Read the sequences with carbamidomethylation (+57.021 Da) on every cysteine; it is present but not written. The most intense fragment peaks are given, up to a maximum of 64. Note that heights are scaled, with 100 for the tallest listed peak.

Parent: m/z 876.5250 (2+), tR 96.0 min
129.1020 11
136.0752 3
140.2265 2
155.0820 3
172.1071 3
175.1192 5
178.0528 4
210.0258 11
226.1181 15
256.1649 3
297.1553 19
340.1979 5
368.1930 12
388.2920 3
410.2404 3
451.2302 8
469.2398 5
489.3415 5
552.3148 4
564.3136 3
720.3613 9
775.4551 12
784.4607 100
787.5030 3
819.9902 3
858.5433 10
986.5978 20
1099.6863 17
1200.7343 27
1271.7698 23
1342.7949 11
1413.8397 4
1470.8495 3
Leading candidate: LAPGAAATIQANLATLKK
Posterior probability: 99%
Close rivals: none close
Elemental formula: C78H138N22O23; Explained intensity: 85%; Bond coverage: 13 of 17; Protein's organism: Pseudomonas aeruginosa; Order not shown by the fragments: N12-A14, L16-K18
Peaks accounted for:
129.1020 y1-H2O
155.0820 internal PG
226.1181 internal APG
297.1553 internal APGA
368.1930 internal PGAAA
388.2920 y3
410.2404 b5
469.2398 internal PGAAAT
489.3415 y4
552.3148 b7
775.4551 y16-H2O^2+
784.4607 y16^2+
787.5030 y7
819.9902 y17^2+
858.5433 y8
986.5978 y9
1099.6863 y10
1200.7343 y11
1271.7698 y12
1342.7949 y13
1413.8397 y14
1470.8495 y15

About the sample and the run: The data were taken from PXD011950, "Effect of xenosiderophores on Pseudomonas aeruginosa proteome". Sample species: Pseudomonas aeruginosa PAO1. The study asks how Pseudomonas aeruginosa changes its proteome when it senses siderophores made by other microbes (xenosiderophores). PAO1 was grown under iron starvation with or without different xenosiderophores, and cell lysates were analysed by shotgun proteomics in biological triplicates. Conditions of this sample: strain: PAO1; material: cell lysate; medium: iron-starvation medium. Protease: trypsin. MS instrument: Q Exactive.